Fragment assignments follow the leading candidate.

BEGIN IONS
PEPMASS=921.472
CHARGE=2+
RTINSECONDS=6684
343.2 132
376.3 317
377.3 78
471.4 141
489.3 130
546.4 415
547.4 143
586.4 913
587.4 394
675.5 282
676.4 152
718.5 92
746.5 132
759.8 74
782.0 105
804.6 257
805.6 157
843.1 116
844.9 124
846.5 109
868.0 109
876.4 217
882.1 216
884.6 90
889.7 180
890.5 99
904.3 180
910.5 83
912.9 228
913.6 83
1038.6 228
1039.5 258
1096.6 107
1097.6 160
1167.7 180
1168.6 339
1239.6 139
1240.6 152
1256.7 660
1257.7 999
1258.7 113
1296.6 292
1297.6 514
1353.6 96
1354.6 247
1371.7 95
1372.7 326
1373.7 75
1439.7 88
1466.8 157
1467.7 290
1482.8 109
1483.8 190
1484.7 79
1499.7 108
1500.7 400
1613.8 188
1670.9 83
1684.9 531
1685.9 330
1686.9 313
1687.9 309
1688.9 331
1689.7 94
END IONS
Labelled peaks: y_1 +K(+229.16) 376.3 | y_2 +L 489.3 | y_3 +G 546.4 | y_4 +E 675.5 | y_5 +E 804.6 | y_7 +YE 1096.6 | y_8 +C(+57.02) 1256.7 | y_9 +D 1371.7 | y_10 +Q 1499.7 | b_1 +(+229.16)-I 343.2 | b_2 +Q 471.4 | b_3 +D 586.4 | b_4 +C(+57.02) 746.5 | b_6 +YE 1038.6 | b_7 +E 1167.7 | b_8 +E 1296.6 | b_9 +G 1353.6 | b_10 +L 1466.8 | y_8-17 1239.6 | y_9-17 1354.6 | y_10-17 1482.8 | a_4 718.5 | y_1 iso1 377.3 | y_3 iso1 547.4 | b_3 iso1 587.4 | y_4 iso1 676.4 | y_5 iso1 805.6
Possible peptides:
- (+229.16)-IQDC(+57.02)YEEEGLK(+229.16) | 0.99
Formula: C74[13C]8H130N16[15N]2O27S
Share of listed intensity explained: 43%
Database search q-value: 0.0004
Source protein: Secretoglobin family 2B member 2 (Scgb2b2, Q6UGQ3)
Position in protein: 62-72
Species: Mus musculus
Residues the ladder does not order: Y5-E6

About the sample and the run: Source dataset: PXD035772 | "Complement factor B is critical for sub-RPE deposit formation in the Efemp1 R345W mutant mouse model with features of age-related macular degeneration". The sample was obtained from Mus musculus. The digest was prepared with trypsin. Instrument = Orbitrap Fusion Lumos; fragmentation = CID. Low-resolution MS/MS; allow 0.5 m/z on fragment masses.